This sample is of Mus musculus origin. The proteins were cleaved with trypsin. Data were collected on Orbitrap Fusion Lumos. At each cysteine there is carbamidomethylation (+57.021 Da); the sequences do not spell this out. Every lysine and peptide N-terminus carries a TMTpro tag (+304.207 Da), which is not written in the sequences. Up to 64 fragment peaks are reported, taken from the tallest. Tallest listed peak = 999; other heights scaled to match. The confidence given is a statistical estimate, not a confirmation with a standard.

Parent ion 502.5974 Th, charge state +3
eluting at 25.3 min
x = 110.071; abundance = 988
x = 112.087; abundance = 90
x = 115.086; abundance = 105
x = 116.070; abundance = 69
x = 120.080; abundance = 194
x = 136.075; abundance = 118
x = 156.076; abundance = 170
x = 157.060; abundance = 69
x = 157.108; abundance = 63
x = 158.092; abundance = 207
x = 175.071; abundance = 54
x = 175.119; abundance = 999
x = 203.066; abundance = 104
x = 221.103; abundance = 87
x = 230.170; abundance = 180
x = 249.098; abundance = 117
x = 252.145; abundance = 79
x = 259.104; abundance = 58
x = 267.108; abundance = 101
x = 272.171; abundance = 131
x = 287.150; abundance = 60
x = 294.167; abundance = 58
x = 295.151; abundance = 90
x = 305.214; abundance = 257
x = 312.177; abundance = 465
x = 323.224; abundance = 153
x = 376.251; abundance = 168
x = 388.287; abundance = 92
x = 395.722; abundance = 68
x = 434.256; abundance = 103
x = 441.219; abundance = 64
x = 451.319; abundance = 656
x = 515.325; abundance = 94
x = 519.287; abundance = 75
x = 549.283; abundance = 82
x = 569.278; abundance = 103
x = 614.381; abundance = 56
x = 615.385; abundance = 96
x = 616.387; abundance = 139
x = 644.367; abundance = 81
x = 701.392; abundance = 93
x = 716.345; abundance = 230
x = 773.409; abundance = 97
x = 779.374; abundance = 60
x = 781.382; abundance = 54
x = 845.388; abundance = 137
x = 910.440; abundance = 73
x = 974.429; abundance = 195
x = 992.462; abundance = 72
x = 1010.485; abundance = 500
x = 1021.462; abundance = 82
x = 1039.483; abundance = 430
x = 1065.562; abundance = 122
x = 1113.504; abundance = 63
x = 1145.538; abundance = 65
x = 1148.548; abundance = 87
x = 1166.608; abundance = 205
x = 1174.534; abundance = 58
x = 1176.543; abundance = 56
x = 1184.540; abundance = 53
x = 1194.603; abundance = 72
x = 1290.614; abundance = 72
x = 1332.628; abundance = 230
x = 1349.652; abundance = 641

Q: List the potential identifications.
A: AREEFQEHR (99%)

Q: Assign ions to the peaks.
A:
175.119: y1
110.071: immonium H
312.177: y2
305.214: whole tag
716.345: y5
158.092: y1-NH3
1166.608: a7
974.429: y7
120.080: immonium F
376.251: b1
845.388: y6
1065.562: b6
249.098: int. EH-H2O
569.278: y4
267.108: int. EH
773.409: b4-NH3
515.325: b2-NH3
295.151: y2-NH3
112.087: immonium R-NH3
644.367: b3-NH3
1194.603: b7
395.722: b4++
441.219: y3
157.108: y1-H2O
1113.504: y8-NH3
294.167: y2-H2O

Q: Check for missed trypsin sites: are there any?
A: 1, on the C-terminal side of R2.